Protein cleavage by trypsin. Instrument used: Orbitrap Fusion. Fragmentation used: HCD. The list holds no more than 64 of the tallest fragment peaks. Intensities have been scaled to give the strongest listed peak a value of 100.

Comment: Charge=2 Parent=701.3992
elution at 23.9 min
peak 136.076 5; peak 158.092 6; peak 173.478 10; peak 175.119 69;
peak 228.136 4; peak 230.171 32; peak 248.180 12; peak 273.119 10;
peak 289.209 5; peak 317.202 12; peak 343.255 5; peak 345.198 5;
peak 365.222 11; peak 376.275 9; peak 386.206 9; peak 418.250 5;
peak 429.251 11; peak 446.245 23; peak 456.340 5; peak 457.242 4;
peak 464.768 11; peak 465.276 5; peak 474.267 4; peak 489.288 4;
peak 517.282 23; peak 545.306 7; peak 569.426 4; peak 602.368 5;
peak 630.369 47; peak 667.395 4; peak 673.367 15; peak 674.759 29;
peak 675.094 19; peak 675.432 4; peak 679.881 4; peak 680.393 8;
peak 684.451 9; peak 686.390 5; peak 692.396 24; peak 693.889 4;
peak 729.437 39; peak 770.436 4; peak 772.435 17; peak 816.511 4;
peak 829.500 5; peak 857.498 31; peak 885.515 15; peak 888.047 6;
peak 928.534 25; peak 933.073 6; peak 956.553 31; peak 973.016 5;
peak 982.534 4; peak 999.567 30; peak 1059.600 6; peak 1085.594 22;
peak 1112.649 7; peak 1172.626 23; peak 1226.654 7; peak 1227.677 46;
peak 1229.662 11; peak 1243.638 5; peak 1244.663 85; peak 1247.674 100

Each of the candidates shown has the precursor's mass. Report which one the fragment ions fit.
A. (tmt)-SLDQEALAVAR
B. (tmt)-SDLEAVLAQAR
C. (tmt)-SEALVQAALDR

Candidate C: (tmt)-SEALVQAALDR.

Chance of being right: 0.99
Assignments: 175.119: y1 | 474.267: y4 | 545.306: y5 | 673.367: y6 | 772.435: y7 | 885.515: y8 | 956.553: y9 | 1085.594: y10 | 317.202: b1 | 446.245: b2 | 517.282: b3 | 630.369: b4 | 729.437: b5 | 857.498: b6 | 928.534: b7 | 999.567: b8 | 1112.649: b9 | 1227.677: b10 | 158.092: y1-NH3 | 273.119: y2-NH3 | 386.206: y3-NH3 | 457.242: y4-NH3 | 982.534: b8-NH3 | 289.209: a1 | 418.250: a2 | 489.288: a3 | 602.368: a4 | 829.500: a6 | 692.396: prec-H2O^2 | 228.136: internal VQ | 230.171: tag ion